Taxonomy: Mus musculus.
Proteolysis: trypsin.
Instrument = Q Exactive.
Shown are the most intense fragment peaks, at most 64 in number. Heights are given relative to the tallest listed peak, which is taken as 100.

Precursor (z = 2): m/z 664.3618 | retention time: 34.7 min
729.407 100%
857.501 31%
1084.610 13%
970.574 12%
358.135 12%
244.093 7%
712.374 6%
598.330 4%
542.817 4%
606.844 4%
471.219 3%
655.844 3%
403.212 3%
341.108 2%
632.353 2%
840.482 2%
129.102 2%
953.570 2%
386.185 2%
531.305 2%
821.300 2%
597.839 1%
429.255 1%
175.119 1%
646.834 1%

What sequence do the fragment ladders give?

A neutral mass of 1326.709 Da follows from the precursor at m/z 664.3618 with charge 2+.

The y ladder begins at 19.018 (water plus a proton) and is read from the C-terminus:
y1 175.119: +156.101 = R
y3 403.212: +228.093 = possibly D + L/I, or E + V, or M + P, or N + N (order not shown)
y4 531.305: +128.093 = K
y5 632.353: +101.048 = T
y6 729.407: +97.054 = P
y7 857.501: +128.094 = K
From the last y ion to the whole peptide (MH+): 470.22 = unidentified residues

b series read N-terminus first; origin at a proton (1.007):
b2 244.093: +243.086 = possibly D + Q, or E + N, or G + W (order not shown)
b3 358.135: +114.042 = N
b4 471.219: +113.084 = L/I

Reading, N- to C-terminus: {243.086}NLKPTK{228.093}R (unresolved stretches are given as masses). Each L may be isoleucine.

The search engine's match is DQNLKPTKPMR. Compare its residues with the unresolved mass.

DQ accounts for the 243.086 gap (calc. 243.086).
PM accounts for the 228.093 gap (calc. 228.093).
The peptide's calculated mass is 1326.708 Da.

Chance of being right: 0.99
Assignments:
ion	m/z
y1 +R	175.119
y3 +PM	403.212
y4 +K	531.305
y5 +T	632.353
y6 +P	729.407
y7 +K	857.501
y7^2	429.255
y9^2 +NL	542.817
y10^2 +Q	606.844
b2 +DQ	244.093
b3 +N	358.135
b4 +L	471.219
y3-NH3	386.185
y6-NH3	712.374
y7-NH3	840.482
y10-H2O^2	597.839
y10-NH3^2	598.330
b3-NH3	341.108
p-NH3^2	655.844